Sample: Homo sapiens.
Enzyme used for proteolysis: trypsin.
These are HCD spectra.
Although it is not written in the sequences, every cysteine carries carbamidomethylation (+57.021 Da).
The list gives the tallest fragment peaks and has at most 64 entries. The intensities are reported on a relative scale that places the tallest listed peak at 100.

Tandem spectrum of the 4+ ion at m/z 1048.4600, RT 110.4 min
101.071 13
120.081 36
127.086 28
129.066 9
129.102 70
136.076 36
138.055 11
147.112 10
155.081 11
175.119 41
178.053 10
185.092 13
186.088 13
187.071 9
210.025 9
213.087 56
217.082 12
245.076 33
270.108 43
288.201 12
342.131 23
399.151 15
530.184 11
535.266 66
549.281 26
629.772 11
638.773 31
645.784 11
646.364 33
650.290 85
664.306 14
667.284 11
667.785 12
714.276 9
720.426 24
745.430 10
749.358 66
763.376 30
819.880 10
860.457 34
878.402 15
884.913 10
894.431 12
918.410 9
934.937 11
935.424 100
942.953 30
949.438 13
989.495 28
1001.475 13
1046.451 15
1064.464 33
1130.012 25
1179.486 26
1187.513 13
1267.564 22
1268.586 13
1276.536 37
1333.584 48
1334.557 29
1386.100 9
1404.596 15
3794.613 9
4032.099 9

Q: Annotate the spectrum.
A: 101.07 = Q immonium; 120.08 = F immonium; 127.09 = int GP-CO; 129.07 = int AG; 136.08 = Y immonium; 155.08 = int GP; 175.12 = y1; 185.09 = int PD-CO; 186.09 = int GQ; 187.07 = int EG; 213.09 = int PD; 217.08 = int DE-CO; 245.08 = int DE; 270.11 = int GPD; 288.20 = y2; 399.15 = int GPDE; 535.27 = y4; 629.77 = y11-H2O++; 638.77 = y11++; 646.36 = b5; 650.29 = y5; 667.28 = y12++; 667.79 = y12++ isotope; 745.43 = b6; 749.36 = y6; 819.88 = b13++; 860.46 = b7; 878.40 = y7; 884.91 = b14-NH3++; 935.42 = y8; 942.95 = b15++; 989.50 = b8; 1046.45 = y9-H2O; 1064.46 = y9; 1179.49 = y10; 1276.54 = y11; 1404.60 = y13

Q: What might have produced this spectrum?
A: FRKVDVDEYDENKFVDEEDGGDGQAGPDEGEVDSCLR [near certain]